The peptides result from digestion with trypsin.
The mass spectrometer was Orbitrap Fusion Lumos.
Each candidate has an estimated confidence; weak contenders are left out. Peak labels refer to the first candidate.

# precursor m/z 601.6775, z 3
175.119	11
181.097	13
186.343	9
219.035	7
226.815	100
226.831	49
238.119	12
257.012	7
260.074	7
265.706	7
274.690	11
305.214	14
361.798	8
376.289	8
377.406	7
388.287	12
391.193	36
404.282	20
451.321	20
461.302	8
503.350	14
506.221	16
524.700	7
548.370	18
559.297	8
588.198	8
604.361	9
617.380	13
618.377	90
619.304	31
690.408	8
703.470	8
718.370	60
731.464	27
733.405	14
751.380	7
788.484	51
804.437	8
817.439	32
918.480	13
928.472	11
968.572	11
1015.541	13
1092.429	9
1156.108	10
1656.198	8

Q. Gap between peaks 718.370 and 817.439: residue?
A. Peak-to-peak difference 99.069; matches valine (V), residue mass 99.068.

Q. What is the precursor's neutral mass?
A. Multiplying (m/z − 1.00728) by 3 gives a neutral mass of 1802.011 Da.

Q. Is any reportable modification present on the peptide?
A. Yes. Modification list: a TMTpro tag on the N-terminus.

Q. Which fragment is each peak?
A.
  175.119 y1+
  391.193 y3+
  506.221 y4+
  619.304 y5+
  718.370 y6+
  817.439 y7+
  918.480 y8+
  1015.541 y9+
  404.282 b1+
  503.350 b2+
  618.377 b3+
  731.464 b4+
  788.484 b5+
  968.572 b7-H2O+
  376.289 a1+
  703.470 a4+
  305.214 intact tag

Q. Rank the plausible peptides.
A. (+304.21)-VVDLGPTVVLDSER
Reliability: confident, 99%

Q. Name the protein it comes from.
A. NADH dehydrogenase I chain G (nuoG, Q6MIR8), residues 111 to 124.

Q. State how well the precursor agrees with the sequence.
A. Against the calculated m/z of 601.6776, the error is -0.2 ppm.